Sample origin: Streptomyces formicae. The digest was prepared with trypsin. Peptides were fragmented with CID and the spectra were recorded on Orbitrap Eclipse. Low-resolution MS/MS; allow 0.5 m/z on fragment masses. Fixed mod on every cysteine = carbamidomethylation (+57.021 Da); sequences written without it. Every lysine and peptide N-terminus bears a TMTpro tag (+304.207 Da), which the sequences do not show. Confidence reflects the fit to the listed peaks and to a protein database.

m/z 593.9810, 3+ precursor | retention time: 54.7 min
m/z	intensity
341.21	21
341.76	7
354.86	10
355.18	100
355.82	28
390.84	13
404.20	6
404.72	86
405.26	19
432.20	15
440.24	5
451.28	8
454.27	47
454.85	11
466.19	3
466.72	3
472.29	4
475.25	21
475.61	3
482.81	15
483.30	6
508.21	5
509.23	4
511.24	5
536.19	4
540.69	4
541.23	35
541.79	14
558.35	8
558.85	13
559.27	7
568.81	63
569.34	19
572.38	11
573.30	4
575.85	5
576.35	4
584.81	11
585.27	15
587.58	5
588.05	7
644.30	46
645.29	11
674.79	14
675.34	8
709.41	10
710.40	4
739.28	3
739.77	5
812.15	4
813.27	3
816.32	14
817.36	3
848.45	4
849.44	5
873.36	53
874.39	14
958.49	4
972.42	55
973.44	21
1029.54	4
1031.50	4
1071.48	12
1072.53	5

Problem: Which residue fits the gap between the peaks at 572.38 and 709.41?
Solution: A gap of 137.03 fits histidine (H), residue mass 137.06.

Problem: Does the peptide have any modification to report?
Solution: No, nothing to report.

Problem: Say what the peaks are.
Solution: 355.18: b4 2+, 404.72: b5 2+, 568.81: b9 2+, 972.42: y10, 873.36: y9, 454.27: b6 2+, 644.30: y6, 973.44: y10 13C, 475.25: b2, 482.81: b7 2+, 432.20: y4, 874.39: y9 13C, 674.79: b11 2+, 816.32: y8, 1071.48: y11, 572.38: b3, 645.29: y6 13C, 709.41: b4, 1072.53: y11 13C, 511.24: b8 2+, 573.30: b3 13C, 536.19: y11 2+, 710.40: b4 13C, 739.28: b12 2+, 817.36: y8 13C

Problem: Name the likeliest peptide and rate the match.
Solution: GLPHVVGGDPDEGAR
ID confidence: 99%

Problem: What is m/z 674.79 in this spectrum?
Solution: The peak at m/z 674.79 is assigned to b11 2+, which represents the first 11 residues (GLPHVVGGDPD), charge 2+.

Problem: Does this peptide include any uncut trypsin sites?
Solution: The peptide contains none.

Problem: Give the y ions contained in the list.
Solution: y4, y6, y8, y9, y10 and y11.